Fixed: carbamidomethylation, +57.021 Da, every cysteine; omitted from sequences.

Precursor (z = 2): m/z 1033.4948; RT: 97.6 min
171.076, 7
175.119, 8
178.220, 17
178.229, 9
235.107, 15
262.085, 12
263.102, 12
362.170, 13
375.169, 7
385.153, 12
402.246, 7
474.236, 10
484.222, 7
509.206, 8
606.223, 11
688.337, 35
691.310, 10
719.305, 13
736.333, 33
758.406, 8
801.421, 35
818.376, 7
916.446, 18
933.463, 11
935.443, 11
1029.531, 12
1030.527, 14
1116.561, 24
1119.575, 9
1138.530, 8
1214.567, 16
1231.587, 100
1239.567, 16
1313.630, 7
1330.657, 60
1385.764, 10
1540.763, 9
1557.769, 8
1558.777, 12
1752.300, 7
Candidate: DFVM(ox)NLVN(deam)SLDIGNDNIR 99%
Error: -1.7 ppm
Intensity explained: 75%
Source protein: Collagen alpha-3(VI) chain (COL6A3, P12111)
Protein positions: 660-677
Taxon: Homo sapiens
Precursor neutral mass: 2064.975 Da
Residues the ladder does not order: D1-F2, N5-L6, G13-D15, N16-I17
Marked peaks: 175.119 is y1+, 235.107 is a2+, 262.085 is M(ox)N internal, 263.102 is b2+, 362.170 is b3+, 375.169 is M(ox)NL internal, 402.246 is y3+, 474.236 is VM(ox)NL internal, 509.206 is b4+, 606.223 is b5-NH3+, 688.337 is y6+, 719.305 is b6-NH3+, 736.333 is b6+, 801.421 is y7+, 818.376 is b7-NH3+, 916.446 is y8+, 1029.531 is y9+, 1030.527 is y9+ M+1, 1116.561 is y10+, 1214.567 is y11-NH3+, 1231.587 is y11+, 1313.630 is y12-NH3+, 1330.657 is y12+, 1540.763 is y14-NH3+

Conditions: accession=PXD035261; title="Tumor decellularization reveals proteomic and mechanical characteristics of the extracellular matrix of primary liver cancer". Source organism: Homo sapiens. The protein sample was treated with trypsin for digestion. The mass spectrometer used was Orbitrap Fusion Lumos, with HCD as the fragmentation method.